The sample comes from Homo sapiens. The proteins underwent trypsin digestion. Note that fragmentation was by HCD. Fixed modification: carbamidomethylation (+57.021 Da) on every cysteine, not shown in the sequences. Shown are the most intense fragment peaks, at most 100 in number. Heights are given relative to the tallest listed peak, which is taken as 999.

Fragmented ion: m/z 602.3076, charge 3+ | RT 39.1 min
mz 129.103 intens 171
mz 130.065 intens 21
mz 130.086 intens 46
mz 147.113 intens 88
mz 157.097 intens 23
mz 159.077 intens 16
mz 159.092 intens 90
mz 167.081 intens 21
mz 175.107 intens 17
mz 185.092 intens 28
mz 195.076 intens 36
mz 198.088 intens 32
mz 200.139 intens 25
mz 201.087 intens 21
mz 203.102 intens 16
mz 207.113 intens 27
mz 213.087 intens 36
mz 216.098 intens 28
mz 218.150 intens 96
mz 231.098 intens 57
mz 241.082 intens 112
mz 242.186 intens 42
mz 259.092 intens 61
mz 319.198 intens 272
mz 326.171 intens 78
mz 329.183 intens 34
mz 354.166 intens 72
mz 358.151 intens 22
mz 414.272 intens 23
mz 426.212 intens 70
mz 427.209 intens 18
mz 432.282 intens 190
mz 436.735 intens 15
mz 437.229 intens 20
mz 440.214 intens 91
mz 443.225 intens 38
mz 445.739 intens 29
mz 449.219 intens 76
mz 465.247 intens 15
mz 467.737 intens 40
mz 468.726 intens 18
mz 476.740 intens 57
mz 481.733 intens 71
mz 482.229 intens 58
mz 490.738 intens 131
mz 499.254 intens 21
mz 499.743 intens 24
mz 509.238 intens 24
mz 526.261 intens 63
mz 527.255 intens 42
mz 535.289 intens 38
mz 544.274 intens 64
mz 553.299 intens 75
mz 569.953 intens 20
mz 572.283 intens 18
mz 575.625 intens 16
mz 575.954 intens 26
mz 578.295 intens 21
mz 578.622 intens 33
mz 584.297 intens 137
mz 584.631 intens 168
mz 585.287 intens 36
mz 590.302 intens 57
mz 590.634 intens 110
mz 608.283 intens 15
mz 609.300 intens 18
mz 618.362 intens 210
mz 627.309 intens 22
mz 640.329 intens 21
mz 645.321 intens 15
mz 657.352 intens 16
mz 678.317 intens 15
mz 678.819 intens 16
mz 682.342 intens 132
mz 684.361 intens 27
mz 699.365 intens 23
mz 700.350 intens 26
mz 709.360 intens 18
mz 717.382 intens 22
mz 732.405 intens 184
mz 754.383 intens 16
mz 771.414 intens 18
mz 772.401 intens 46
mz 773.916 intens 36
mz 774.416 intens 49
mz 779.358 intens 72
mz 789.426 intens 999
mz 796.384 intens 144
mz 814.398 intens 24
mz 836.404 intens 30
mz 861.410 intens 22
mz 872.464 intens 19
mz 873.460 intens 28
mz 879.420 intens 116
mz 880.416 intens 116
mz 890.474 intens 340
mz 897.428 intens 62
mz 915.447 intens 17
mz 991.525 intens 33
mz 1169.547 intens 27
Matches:
1. EEIKAENTTGNWLTAK [99%]
Modifications: none
Bonds covered: 11 of 15
From protein: Homeobox protein Hox-C10 (HOXC10, Q9NYD6)
Residues: 251-266
Taxon: Homo sapiens
Measured neutral mass: 1803.901 Da
Stretches of unproven order: I3-E6
Peaks accounted for:
* 129.103 = y1-H2O
* 130.086 = y1-NH3
* 147.113 = y1
* 159.077 = internal-TG
* 159.092 = imm. W
* 175.107 = internal-TT-CO
* 185.092 = internal-TT-H2O
* 198.088 = internal-NT-H2O
* 200.139 = y2-H2O
* 201.087 = internal-AE
* 203.102 = internal-TT
* 216.098 = internal-NT
* 218.150 = y2
* 231.098 = a2
* 241.082 = b2-H2O
* 242.186 = internal-IK
* 259.092 = b2
* 319.198 = y3
* 329.183 = internal-KAE
* 354.166 = b3-H2O
* 358.151 = internal-GNW
* 414.272 = y4-H2O
* 432.282 = y4
* 436.735 = y8-H2O(2+)
* 437.229 = y8-NH3(2+)
* 443.225 = internal-KAEN
* 445.739 = y8(2+)
* 449.219 = b8-H2O(2+)
* 499.743 = b9-H2O(2+)
* 553.299 = b5-H2O
* 609.300 = y11-NH3(2+)
* 618.362 = y5
* 678.317 = b12-H2O(2+)
* 678.819 = b12-H2O(2+) iso1
* 682.342 = b6-H2O
* 700.350 = b6
* 732.405 = y6
* 771.414 = y7-H2O
* 772.401 = y7-NH3
* 773.916 = y14(2+)
* 774.416 = y14(2+) iso1
* 789.426 = y7
* 796.384 = b7-H2O
* 814.398 = b7
* 872.464 = y8-H2O
* 890.474 = y8
* 897.428 = b8-H2O
* 915.447 = b8
* 991.525 = y9
* 1169.547 = b11-H2O